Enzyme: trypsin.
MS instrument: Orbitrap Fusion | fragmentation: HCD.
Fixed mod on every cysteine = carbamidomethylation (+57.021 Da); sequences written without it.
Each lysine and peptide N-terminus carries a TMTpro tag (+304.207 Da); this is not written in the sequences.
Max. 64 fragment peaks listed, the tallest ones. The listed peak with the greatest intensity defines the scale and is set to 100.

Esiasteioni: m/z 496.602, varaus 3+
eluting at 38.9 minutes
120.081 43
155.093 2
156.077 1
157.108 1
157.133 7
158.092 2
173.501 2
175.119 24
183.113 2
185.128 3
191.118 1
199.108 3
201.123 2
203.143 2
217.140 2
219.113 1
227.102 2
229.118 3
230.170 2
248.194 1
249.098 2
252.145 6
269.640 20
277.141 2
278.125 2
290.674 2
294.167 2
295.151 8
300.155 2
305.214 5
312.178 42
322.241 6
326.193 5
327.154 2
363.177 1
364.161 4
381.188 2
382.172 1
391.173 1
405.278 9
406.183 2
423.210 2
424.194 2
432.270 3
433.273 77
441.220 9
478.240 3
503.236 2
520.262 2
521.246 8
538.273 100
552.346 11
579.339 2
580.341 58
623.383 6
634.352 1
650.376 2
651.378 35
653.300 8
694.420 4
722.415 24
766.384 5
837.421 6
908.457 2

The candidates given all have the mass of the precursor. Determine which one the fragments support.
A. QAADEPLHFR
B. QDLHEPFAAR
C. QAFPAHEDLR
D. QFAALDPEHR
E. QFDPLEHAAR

D
Matching b and y ions: 2 for A, 2 for B, 4 for C, 14 for D and 4 for E.

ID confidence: 0.99
Interpreted peaks: 120.081 (imm. F), 157.108 (y1-H2O), 157.133 (int(AL-CO)), 158.092 (y1-NH3), 175.119 (y1), 185.128 (int(AL)), 191.118 (int(FA-CO)), 199.108 (int(PE-CO)), 201.123 (int(LD-CO)), 219.113 (int(FA)), 227.102 (int(PE)), 229.118 (int(LD)), 269.640 (y4^2), 294.167 (y2-H2O), 295.151 (y2-NH3), 300.155 (int(ALD)), 305.214 (cleaved tag), 312.178 (y2), 327.154 (y5^2), 364.161 (int(PEH)), 405.278 (a1), 423.210 (y3-H2O), 424.194 (y3-NH3), 433.273 (b1), 441.220 (y3), 520.262 (y4-H2O), 521.246 (y4-NH3), 538.273 (y4), 552.346 (a2), 580.341 (b2), 623.383 (a3), 634.352 (b3-NH3), 651.378 (b3), 653.300 (y5), 694.420 (a4), 722.415 (b4), 766.384 (y6), 837.421 (y7), 908.457 (y8)